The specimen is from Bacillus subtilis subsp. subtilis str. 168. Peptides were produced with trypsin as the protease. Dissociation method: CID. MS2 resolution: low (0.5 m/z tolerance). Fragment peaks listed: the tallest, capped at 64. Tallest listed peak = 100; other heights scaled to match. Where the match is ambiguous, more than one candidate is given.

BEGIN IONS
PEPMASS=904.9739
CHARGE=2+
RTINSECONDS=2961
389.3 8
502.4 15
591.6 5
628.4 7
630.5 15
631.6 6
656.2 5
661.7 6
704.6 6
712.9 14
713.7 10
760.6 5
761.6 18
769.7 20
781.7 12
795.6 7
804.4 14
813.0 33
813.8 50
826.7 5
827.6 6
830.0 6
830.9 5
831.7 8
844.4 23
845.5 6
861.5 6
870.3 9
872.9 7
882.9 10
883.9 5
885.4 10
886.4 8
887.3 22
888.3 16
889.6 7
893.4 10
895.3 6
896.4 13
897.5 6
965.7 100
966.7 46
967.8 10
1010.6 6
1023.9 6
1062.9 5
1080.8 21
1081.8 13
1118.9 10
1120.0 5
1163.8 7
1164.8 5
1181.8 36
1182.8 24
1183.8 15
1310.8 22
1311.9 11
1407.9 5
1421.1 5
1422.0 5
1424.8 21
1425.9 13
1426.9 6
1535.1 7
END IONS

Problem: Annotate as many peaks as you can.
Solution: y3 (389.3) | y4 (502.4) | y10(2+) (591.6) | b6 (628.4) | y5 (630.5) | y5 13C (631.6) | y11(2+) (656.2) | y12(2+) (712.9) | y6 (761.6) | y13(2+) (769.7) | y14(2+) (813.0) | b8-H2O (826.7) | b8-NH3 (827.6) | b8 (844.4) | b8 13C (845.5) | parent-H2O(2+) (896.4) | y8 (965.7) | y8 13C (966.7) | y9 (1080.8) | y9 13C (1081.8) | y10-H2O (1163.8) | y10 (1181.8) | y10 13C (1182.8) | y11 (1310.8) | y11 13C (1311.9) | y12-NH3 (1407.9) | y12 (1424.8) | y12 13C (1425.9)

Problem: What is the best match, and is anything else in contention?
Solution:
1) ALSLNETDGFMKLITR, probability 99%

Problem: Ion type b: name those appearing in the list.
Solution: b6 and b8.

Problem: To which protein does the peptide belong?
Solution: Dihydrolipoyl dehydrogenase (pdhD, P21880), residues 389 to 404.